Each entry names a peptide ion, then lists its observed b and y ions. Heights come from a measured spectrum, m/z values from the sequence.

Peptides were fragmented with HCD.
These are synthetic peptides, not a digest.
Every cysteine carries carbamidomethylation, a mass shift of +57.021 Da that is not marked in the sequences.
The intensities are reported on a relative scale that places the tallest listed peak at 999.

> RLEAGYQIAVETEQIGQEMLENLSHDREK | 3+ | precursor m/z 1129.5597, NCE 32
#1 409.71;16 (b7^2)
#2 432.26;52 (y3)
#3 466.25;34 (b8^2)
#4 499.75;18 (y8^2)
#5 501.77;44 (b9^2)
#6 547.28;34 (y4)
#7 551.31;34 (b10^2)
#8 620.82;17 (y10^2)
#9 686.34;26 (y11^2)
#10 771.37;67 (y6)
#11 818.42;79 (b7)
#12 843.40;19 (y14^2)
#13 884.46;18 (y7)
#14 931.50;62 (b8)
#15 998.50;52 (y8)
#16 1002.54;84 (b9)
#17 1028.49;21 (y17^2)
#18 1101.61;75 (b10)
#19 1127.54;39 (y9)
#20 1130.57;999 (b20^2)
#21 1230.65;55 (b11)
#22 1240.63;24 (y10)
#23 1371.67;29 (y11)
#24 1460.74;40 (b13)
#25 1588.80;24 (b14)
#26 1685.79;52 (y14)

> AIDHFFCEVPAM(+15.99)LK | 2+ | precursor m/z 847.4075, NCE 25
#1 147.11;191 (y1)
#2 407.23;140 (y3)
#3 437.21;517 (b4)
#4 575.32;999 (y5)
#5 584.28;512 (b5)
#6 674.39;218 (y6)
#7 697.83;566 (y11^2)
#8 731.35;211 (b6)
#9 755.35;314 (y12^2)
#10 963.46;286 (y8)
#11 1020.42;309 (b8)
#12 1110.53;541 (y9)
#13 1119.49;932 (b9)
#14 1257.60;420 (y10)

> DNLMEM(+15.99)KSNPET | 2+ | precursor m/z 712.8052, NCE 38
#1 120.07;33 (y1)
#2 230.08;999 (b2)
#3 249.11;15 (y2)
#4 343.16;228 (b3)
#5 346.16;197 (y3)
#6 460.20;27 (y4)
#7 474.20;45 (b4)
#8 603.24;24 (b5)
#9 655.29;17 (y11^2)
#10 675.33;40 (y6)
#11 822.37;26 (y7)
#12 951.41;21 (y8)
#13 965.41;10 (b8)
#14 1079.45;17 (b9)
#15 1082.45;11 (y9)

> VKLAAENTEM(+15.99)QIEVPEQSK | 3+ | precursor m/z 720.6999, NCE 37
#1 147.11;193 (y1)
#2 228.17;117 (b2)
#3 234.14;46 (y2)
#4 344.19;149 (y6^2)
#5 362.20;159 (y3)
#6 491.25;79 (y4)
#7 588.30;999 (y5)
#8 612.37;89 (b6)
#9 687.37;172 (y6)
#10 816.41;210 (y7)
#11 929.49;98 (y8)
#12 956.50;77 (b9)

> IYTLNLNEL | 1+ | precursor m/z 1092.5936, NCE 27
#1 277.15;428 (b2)
#2 375.19;339 (y3)
#3 378.20;913 (b3)
#4 488.27;113 (y4)
#5 491.29;205 (b4)
#6 602.31;296 (y5)
#7 605.33;999 (b5)
#8 715.40;164 (y6)
#9 718.41;952 (b6)
#10 816.45;185 (y7)
#11 832.46;292 (b7)
#12 961.50;714 (b8)